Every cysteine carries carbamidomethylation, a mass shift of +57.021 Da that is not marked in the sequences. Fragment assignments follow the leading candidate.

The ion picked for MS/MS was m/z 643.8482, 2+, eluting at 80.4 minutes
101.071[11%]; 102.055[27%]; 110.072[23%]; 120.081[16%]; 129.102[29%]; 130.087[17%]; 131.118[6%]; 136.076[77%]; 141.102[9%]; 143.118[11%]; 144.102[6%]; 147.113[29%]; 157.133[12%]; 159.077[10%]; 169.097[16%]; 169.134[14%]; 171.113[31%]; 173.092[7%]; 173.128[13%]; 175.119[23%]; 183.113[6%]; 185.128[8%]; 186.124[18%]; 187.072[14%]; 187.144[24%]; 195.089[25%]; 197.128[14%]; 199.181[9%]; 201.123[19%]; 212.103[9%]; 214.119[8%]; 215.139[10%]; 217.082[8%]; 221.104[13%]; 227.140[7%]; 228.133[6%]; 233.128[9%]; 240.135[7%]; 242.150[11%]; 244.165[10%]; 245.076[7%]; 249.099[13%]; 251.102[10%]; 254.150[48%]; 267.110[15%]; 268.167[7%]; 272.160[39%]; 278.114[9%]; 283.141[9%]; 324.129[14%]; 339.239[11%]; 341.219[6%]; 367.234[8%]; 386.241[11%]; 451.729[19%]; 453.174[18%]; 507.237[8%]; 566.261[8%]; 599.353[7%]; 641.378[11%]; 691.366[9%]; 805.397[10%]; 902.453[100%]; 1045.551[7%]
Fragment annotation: [(175.119, "y(1) +R"), (507.237, "y(4) +CTA"), (805.397, "y(7) +NAI"), (902.453, "y(8) +P"), (451.729, "y(8)^2"), (171.113, "b(2) +VA"), (272.160, "b(3) +T"), (254.150, "b(3)-H2O"), (367.234, "b(4)-H2O"), (143.118, "a(2)"), (244.165, "a(3)"), (283.141, "int PNA")]
Proposed sequence: VATIPNAICTAR (prob. 99%)
Molecular formula: C54H95N17O17S
Mass error: +0.5 ppm
Share of listed intensity explained: 31%
Protein's organism: Caenorhabditis elegans

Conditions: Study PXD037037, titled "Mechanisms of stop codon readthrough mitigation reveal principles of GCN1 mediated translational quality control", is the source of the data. Species in the dataset: Caenorhabditis elegans and Homo sapiens. Protein digestion was performed with trypsin. Mass spectrometer: Q Exactive HF. Fragmentation method: HCD.